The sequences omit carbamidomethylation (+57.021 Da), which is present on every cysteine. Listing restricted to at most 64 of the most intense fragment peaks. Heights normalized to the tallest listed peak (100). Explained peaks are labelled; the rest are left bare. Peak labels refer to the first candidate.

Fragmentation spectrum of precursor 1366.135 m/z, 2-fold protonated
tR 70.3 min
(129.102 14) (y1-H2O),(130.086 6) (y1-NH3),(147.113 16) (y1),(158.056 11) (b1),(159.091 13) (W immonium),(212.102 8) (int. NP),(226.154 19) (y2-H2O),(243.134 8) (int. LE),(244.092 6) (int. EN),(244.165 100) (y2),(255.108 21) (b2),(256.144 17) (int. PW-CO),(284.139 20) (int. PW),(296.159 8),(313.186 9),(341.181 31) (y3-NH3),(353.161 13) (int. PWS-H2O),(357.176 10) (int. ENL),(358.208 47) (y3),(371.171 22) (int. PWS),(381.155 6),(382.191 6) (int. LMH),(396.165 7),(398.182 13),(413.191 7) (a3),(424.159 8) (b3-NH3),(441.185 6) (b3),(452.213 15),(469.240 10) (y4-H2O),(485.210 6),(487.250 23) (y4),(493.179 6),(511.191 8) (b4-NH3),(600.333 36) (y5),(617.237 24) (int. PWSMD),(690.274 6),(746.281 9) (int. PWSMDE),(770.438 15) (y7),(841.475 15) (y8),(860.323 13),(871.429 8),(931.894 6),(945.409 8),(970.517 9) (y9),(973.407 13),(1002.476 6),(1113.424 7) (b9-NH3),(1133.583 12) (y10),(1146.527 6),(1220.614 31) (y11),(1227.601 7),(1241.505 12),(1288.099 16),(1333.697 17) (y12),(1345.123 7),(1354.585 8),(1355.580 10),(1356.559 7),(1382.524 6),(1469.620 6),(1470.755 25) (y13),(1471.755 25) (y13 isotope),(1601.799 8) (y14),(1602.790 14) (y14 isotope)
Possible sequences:
1. (carb)-NPWSMDENLMHISYEAGILENPK - confident, 99%
Modifications: carbamylation on the N-terminus; Source protein: Argininosuccinate synthase (ASS1, P00966); Position in protein: 177-199; Order taken from the database: S4-L9, G17-I18

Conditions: The sample derives from Homo sapiens. Conditions of this sample: clinical group: histologically normal; time: fetal; material: testis; extract: basic reversed-phase peptide fractionation; method: basic reversed-phase fractionation, LTQ Orbitrap Elite; fraction: 29. The protein sample was treated with trypsin for digestion. Fragmentation was carried out by HCD.